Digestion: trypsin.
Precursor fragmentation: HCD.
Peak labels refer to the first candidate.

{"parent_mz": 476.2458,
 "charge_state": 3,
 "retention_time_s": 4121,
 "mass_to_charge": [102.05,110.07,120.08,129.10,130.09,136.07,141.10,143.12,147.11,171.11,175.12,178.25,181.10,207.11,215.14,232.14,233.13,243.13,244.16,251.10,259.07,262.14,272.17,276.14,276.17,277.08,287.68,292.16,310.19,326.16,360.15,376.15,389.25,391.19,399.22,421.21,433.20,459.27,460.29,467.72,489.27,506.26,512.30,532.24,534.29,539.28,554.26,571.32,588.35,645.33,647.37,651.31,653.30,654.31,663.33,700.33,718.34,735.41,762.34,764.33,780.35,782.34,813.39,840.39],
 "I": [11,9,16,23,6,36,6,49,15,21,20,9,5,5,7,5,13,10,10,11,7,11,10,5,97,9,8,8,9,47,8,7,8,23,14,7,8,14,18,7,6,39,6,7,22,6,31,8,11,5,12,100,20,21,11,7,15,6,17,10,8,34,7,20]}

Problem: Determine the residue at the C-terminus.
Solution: R (arginine).

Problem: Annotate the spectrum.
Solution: 175.12 = y1; 276.17 = y2; 391.19 = y3; 554.26 = y4; 651.31 = y5; 326.16 = y5++; 780.35 = y6; 292.16 = b2; 421.21 = b3; 534.29 = b4; 647.37 = b5; 762.34 = y6-H2O; 215.14 = int EL-CO; 243.13 = int EL; 376.15 = int PYD; 102.05 = Imm-E; 136.07 = Imm-Y

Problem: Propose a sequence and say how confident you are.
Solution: YKELIEPYDTR - 99%

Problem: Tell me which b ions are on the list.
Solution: b2, b3, b4 and b5.

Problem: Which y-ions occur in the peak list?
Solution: y1, y2, y3, y4, y5 and y6.

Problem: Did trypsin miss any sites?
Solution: 1 found, after K2.